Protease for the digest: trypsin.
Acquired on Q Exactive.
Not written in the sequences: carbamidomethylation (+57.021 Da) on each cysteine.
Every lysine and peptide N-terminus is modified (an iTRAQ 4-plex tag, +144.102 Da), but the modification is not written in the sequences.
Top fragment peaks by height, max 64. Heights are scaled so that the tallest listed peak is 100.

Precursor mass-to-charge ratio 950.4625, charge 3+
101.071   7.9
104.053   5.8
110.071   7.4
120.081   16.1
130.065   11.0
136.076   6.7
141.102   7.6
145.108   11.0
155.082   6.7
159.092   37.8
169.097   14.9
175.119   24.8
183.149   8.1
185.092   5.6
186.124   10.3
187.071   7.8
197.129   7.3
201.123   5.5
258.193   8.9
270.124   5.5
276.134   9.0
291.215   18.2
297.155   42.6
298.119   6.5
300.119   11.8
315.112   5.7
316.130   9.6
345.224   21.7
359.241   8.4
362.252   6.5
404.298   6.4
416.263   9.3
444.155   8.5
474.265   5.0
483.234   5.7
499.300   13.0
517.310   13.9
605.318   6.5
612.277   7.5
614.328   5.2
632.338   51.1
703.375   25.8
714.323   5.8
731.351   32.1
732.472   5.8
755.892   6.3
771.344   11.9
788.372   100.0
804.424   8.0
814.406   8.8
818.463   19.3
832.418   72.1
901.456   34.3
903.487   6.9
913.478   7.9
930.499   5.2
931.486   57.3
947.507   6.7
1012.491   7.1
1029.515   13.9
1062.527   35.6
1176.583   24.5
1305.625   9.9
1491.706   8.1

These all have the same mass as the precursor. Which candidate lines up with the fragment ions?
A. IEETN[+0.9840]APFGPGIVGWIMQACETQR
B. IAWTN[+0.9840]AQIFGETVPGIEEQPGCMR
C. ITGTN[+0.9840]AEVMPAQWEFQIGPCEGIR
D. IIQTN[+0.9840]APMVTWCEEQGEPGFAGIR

Result: C, ITGTN[+0.9840]AEVMPAQWEFQIGPCEGIR.

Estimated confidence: 99%
What each peak is: 175.119 is y1; 345.224 is y3; 474.265 is y4; 731.351 is y6; 788.372 is y7; 901.456 is y8; 1029.515 is y9; 1176.583 is y10; 1305.625 is y11; 1491.706 is y12; 258.193 is b1; 359.241 is b2; 416.263 is b3; 517.310 is b4; 632.338 is b5; 703.375 is b6; 832.418 is b7; 931.486 is b8; 1062.527 is b9; 714.323 is y6-NH3; 771.344 is y7-NH3; 1012.491 is y9-NH3; 499.300 is b4-H2O; 614.328 is b5-H2O; 814.406 is b7-H2O; 913.478 is b8-H2O; 804.424 is a7; 903.487 is a8; 141.102 is internal PA-CO; 155.082 is internal GP; 169.097 is internal PA; 187.071 is internal N[+0.9840]A; 276.134 is internal FQ; 297.155 is internal PAQ; 298.119 is internal WE-H2O; 315.112 is internal GPC; 316.130 is internal WE; 444.155 is internal GPCE; 483.234 is internal PAQW; 612.277 is internal PAQWE; 101.071 is Q immonium; 104.053 is M immonium; 120.081 is F immonium; 159.092 is W immonium; 145.108 is cleaved tag